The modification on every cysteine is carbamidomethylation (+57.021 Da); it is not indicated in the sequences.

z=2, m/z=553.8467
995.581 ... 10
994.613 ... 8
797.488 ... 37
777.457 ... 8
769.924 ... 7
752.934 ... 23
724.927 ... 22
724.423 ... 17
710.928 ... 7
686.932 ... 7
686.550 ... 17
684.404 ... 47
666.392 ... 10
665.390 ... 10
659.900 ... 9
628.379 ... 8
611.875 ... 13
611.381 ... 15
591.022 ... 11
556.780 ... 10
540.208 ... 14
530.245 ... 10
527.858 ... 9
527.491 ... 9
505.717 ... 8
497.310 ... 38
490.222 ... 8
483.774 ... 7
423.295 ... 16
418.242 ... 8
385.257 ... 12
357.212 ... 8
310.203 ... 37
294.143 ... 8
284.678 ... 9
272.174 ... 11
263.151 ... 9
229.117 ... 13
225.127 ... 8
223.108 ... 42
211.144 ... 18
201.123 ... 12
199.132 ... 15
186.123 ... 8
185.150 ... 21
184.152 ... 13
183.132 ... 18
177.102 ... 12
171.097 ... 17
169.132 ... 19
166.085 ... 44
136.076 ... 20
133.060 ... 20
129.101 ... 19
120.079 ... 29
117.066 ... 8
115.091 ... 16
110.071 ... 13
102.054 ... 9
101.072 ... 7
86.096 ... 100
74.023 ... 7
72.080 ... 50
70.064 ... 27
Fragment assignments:
- 272.174: y2 +PR
- 385.257: y3 +L
- 684.404: y6 +GIE
- 797.488: y7 +L
- 497.310: y9++ +PV
- 211.144: b2 +LP
- 423.295: b4 +VL
- 666.392: y6-H2O
- 70.064: immonium P
- 72.080: immonium V
- 86.096: immonium L/I
- 102.054: immonium E
Likeliest peptide: LPVLGIELPR
Assignment confidence: 99%
Chemical formula: C52H91N13O13 | Calculated monoisotopic mass: 1105.6859 Da | Mass error: -6.4 ppm | Precursor neutral mass: 1105.679 Da

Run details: The origin of the sample is Pseudomonas taiwanensis. Experimental condition: strain: VLB120; material: cells. Proteolysis was carried out with trypsin. The data come from 6550 iFunnel Q-TOF LC/MS.